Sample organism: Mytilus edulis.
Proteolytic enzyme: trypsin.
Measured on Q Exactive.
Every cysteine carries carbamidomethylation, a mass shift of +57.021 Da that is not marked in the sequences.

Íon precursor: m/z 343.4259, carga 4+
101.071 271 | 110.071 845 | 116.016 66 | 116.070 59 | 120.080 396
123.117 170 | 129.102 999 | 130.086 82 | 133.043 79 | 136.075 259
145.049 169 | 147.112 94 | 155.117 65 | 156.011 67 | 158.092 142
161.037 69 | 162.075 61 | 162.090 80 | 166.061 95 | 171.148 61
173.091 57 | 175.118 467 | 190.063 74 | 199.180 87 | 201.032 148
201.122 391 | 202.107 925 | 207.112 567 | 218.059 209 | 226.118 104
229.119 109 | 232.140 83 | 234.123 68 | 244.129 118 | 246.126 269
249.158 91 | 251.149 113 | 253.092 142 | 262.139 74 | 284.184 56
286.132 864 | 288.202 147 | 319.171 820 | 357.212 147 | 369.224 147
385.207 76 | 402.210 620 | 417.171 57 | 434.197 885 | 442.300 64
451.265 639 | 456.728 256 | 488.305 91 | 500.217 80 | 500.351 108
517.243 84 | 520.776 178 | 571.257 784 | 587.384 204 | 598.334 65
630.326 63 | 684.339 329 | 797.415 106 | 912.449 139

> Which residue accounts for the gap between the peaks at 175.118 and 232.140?
Measured gap 57.022 versus residue mass 57.021: a match to glycine (G).

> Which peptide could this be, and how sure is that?
GCIKDIIHDSGR
Estimated confidence: very strong
Close rivals: none

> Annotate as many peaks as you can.
- 110.071: immonium H
- 133.043: immonium C(cam)
- 158.092: y1-NH3
- 175.118: y1
- 190.063: a2
- 201.122: int DI-CO
- 218.059: b2
- 229.119: int DI
- 232.140: y2
- 244.129: int KD
- 251.149: int IH
- 253.092: int HD
- 286.132: y5 2+
- 319.171: y3
- 357.212: int IKD
- 417.171: y4-NH3
- 434.197: y4
- 456.728: y8 2+
- 517.243: int CIKD
- 520.776: y9 2+
- 571.257: y5
- 684.339: y6
- 912.449: y8

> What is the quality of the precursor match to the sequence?
From the calculated m/z, 343.4266, an error of -2.0 ppm follows.